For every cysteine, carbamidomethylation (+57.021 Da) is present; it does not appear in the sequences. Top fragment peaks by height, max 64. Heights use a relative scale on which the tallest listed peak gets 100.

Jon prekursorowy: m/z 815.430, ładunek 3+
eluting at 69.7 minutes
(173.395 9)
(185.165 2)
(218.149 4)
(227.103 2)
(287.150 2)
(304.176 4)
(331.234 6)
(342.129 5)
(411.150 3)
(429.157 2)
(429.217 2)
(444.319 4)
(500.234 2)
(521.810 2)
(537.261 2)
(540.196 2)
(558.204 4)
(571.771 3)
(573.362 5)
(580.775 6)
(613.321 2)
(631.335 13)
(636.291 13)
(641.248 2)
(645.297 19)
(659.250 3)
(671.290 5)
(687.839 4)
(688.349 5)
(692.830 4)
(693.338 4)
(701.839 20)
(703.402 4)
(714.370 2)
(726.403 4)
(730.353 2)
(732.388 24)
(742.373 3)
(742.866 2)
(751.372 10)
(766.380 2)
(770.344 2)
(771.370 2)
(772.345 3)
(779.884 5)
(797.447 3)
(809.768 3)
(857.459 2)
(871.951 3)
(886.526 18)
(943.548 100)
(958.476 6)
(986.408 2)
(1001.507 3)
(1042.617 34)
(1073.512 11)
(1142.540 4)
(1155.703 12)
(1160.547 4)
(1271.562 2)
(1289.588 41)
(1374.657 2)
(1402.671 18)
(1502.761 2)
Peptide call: FRPMVTPEDSELVGAIEELLAK, 0.99
Chemical formula: C109H178N26O35S | Calculated mass: 2443.2669 Da | Intensity explained: 85% | Backbone bonds with an ion: 15 of 21 | Protein's organism: Ferrimicrobium acidiphilum | Residues whose order the peaks leave open: F1-R2, P3-V5, P7-E8, A15-I16, A21-K22
Ion assignments: 943.548 is y9, 1289.588 is b11, 1042.617 is y10, 732.388 is b6, 701.839 is b12++, 645.297 is b11++, 886.526 is y8, 1402.671 is b12, 636.291 is b11-H2O++, 631.335 is b5, 1155.703 is y11, 1073.512 is b9, 751.372 is b13++, 580.775 is b10++, 958.476 is b8, 331.234 is y3, 573.362 is y5, 342.129 is internal PED, 671.290 is internal PEDSEL, 779.884 is b14++, 218.149 is y2, 304.176 is b2, 444.319 is y4, 693.338 is b12-H2O++ isotope, 1142.540 is b10-H2O, 1160.547 is b10, 558.204 is internal PEDSE, 692.830 is b12-H2O++, 571.771 is b10-H2O++, 742.373 is b13-H2O++, 871.951 is b16++, 521.810 is y10++, 771.370 is b14-NH3++, 287.150 is b2-NH3, 537.261 is b9++, 227.103 is internal PE, 742.866 is b13-NH3++, 714.370 is y20+++, 429.217 is internal PMVT

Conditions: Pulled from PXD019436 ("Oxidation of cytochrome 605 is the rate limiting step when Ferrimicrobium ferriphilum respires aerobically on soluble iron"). organism=Ferrimicrobium acidiphilum DSM 19497. Conditions of this sample: run type: fraction series; strain: DSM 19497; material: cells; fraction: basic reverse phase fraction 01. Proteins were proteolysed with trypsin. Spectra were recorded on Orbitrap Fusion using HCD fragmentation.